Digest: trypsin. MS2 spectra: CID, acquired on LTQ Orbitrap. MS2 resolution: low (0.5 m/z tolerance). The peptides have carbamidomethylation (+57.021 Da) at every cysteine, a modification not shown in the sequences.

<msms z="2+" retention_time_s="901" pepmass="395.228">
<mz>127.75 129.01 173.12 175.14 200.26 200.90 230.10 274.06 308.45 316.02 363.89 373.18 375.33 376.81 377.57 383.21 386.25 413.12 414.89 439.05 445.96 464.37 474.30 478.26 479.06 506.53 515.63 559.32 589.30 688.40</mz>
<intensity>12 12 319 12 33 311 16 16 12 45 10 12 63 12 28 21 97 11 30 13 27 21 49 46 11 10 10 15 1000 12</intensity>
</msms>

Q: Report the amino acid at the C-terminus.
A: Residue: arginine (R).

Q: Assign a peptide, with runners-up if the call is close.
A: TVDVTVR
Reliability: 0.99

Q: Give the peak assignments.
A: {"173.12": "a2", "200.90": "b2", "316.02": "b3", "375.33": "y3", "386.25": "parent-H2O^2", "474.30": "y4", "589.30": "y5"}

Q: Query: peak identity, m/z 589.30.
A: The signal at m/z 589.30 is annotated y5: the last 5 residues (DVTVR), charge 1+.

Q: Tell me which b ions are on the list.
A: b2 and b3.

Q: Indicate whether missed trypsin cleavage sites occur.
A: Zero.

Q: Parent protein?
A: Transcriptional regulatory protein WalR (C8U37_11756, A0A2T5IF72), residues 197 to 203.